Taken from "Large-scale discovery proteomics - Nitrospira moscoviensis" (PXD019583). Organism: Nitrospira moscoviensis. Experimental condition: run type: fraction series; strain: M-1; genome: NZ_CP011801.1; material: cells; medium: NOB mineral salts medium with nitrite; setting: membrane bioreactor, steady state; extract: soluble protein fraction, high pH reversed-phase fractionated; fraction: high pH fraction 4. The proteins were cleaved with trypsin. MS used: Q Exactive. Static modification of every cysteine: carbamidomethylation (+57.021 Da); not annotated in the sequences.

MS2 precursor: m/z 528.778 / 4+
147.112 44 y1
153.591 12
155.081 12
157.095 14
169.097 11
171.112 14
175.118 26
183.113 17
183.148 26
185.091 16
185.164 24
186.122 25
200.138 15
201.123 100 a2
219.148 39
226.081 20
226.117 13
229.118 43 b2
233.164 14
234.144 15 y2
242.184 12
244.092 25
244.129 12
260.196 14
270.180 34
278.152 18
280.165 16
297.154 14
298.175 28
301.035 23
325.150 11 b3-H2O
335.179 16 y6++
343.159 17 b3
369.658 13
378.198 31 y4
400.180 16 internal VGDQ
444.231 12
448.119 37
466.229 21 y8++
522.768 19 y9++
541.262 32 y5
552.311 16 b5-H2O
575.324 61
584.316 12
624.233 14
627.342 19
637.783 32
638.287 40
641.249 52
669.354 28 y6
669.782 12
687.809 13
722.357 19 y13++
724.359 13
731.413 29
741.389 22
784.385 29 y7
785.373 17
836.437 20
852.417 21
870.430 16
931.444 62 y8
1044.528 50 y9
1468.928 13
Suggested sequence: VENVKVGDQVLFDKYSGSK - 0.99
Modified residues: none
Molecular formula: C94H150N24O31
Share of listed intensity explained: 37%
Backbone bonds with an ion: 11 of 18